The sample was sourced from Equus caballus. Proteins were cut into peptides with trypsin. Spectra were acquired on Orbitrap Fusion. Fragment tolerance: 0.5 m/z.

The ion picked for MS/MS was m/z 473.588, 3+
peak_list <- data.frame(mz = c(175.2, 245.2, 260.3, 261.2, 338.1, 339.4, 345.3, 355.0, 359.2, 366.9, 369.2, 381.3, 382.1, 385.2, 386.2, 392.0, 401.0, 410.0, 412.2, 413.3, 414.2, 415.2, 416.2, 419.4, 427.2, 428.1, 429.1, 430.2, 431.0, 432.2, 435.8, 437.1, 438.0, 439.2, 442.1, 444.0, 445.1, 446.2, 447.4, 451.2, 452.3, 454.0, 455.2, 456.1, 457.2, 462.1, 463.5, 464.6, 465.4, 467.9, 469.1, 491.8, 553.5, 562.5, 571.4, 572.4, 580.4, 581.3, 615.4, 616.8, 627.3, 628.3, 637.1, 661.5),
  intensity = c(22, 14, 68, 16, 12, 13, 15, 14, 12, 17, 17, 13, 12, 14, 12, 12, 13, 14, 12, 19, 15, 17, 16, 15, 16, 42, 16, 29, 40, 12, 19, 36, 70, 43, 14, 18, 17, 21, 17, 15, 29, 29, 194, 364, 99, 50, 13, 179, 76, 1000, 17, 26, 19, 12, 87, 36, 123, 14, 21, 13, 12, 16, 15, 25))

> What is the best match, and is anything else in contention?
1. EGDKNTLSKGELK, probability 0.99

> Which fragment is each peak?
  260.3 y2+
  430.2 b4+
  446.2 y4+
  467.9 precursor-H2O+++
  571.4 b11-H2O++
  580.4 b11++
  661.5 y6+

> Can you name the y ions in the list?
y2, y4 and y6.

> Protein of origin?
Protein S100-A6 (S100A6, O77691), residues 23 to 35.

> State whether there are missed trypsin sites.
2 skipped, after K4 and K9.

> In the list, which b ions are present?
b4 and b11.